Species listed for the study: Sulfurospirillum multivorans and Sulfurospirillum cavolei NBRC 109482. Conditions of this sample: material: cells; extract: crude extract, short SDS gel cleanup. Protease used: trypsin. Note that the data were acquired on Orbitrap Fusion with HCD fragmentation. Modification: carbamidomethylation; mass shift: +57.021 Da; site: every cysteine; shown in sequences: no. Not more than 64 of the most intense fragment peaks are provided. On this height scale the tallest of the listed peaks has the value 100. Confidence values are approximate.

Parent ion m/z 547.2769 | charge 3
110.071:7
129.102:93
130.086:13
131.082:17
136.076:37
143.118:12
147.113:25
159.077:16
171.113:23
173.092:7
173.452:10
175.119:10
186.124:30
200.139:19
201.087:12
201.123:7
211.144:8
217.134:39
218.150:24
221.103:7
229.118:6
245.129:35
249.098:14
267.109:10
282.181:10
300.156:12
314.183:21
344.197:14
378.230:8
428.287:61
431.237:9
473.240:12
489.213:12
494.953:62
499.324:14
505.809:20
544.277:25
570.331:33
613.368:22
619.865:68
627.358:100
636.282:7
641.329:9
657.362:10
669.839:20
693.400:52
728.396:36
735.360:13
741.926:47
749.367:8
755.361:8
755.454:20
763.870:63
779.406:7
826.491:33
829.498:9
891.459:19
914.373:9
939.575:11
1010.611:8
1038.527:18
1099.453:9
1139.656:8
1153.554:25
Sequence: IGMGKDFYDNAPLAK
Confidence in the match: 99%
Also possible: none found
Calculated monoisotopic mass: 1638.8076 Da
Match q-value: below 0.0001
Neutral mass: 1638.809 Da
Order not fixed by the main ion series: P12-L13
Assigned peaks: y1-H2O (129.102); y1-NH3 (130.086); immonium Y (136.076); a2 (143.118); y1 (147.113); b2 (171.113); y2-H2O (200.139); y2-NH3 (201.123); y2 (218.150); internal-APL (282.181); y4 (428.287); y5 (499.324); y6 (613.368); y11 2+ (641.329); y12 2+ (669.839); y7 (728.396); y13 2+ (735.360); b7 (749.367); y14-NH3 2+ (755.361); y14 2+ (763.870); y8 (891.459); y9 (1038.527); y10 (1153.554)
Likely also present: GTPFVEAIAKPVNAAR/3 at m/z 547.64, with b2 (159.077); y1 (175.119); y4 (431.237); y6 (627.358); y7 (755.454); y8 (826.491); y9 (939.575); y10 (1010.611); y11 (1139.656)